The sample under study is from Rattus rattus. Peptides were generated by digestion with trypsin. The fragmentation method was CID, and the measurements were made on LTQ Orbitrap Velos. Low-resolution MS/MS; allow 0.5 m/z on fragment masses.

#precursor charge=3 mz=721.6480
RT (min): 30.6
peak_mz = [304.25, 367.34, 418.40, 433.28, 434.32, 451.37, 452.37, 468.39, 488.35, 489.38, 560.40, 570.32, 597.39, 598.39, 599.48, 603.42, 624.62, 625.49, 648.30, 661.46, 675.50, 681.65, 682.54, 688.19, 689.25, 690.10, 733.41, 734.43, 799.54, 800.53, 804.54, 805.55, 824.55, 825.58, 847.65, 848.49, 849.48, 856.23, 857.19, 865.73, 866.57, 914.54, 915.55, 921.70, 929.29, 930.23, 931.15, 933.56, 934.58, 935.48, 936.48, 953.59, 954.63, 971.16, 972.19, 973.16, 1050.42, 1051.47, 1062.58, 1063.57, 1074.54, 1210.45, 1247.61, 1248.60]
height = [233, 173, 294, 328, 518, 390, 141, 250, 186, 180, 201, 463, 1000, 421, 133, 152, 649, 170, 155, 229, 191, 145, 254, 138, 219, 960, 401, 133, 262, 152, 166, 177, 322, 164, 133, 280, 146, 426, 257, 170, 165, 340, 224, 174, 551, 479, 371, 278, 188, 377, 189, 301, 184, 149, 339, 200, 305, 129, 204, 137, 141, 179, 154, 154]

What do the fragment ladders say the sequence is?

Precursor: m/z 721.6480; charge: 3+; neutral mass: 2161.922 Da.

y series | from C-terminus | start H2O + H+ (19.018):
y2 304.25: +285.23 = a gap that may be E + R, or V + W (this step gives no order)
y3 433.28: +129.03 = E
y4 570.32: +137.04 = H
y5 733.41: +163.09 = Y
y6 848.49: +115.08 = D
y7 935.48: +86.99 = S
y8 1050.42: +114.94 = D
y9 1210.45: +160.03 = C(+57.02)
The last y ion falls 952.48 short of MH+, which corresponds to an unread stretch

Stepping through the b ions from the N-terminus, beginning from a proton (1.007):
b1 434.32: +433.31 = E with the terminal +304.21
b2 597.39: +163.07 = Y
b4 824.55: +227.16 = a gap that may be A + R, or L/I + N, or Q + V (this step gives no order)
b5 953.59: +129.04 = E

The steps fix [iTRAQ8plex]-EY[227.16]EC[Carbamidomethyl]DSDYHE[285.23], where a mass stands for residues that they leave open.

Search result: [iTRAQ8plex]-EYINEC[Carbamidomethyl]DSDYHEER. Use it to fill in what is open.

227.16 = IN (calculated 227.127)
285.23 = ER (calculated 285.144)
Its calculated mass is 2161.917 Da, and the precursor gives 2161.922.

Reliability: 0.99
Fragment annotation: [(304.25, "y2"), (433.28, "y3"), (570.32, "y4"), (733.41, "y5"), (367.34, "y5++"), (848.49, "y6"), (935.48, "y7"), (468.39, "y7++"), (1050.42, "y8"), (1210.45, "y9"), (434.32, "b1"), (597.39, "b2"), (824.55, "b4"), (953.59, "b5"), (661.46, "y10-H2O++"), (921.70, "b12-H2O++"), (682.54, "a3"), (865.73, "y13++ or b11++"), (598.39, "b2 13C"), (734.43, "y5 13C"), (825.58, "b4 13C"), (849.48, "y6 13C"), (936.48, "y7 13C"), (954.63, "b5 13C"), (1051.47, "y8 13C")]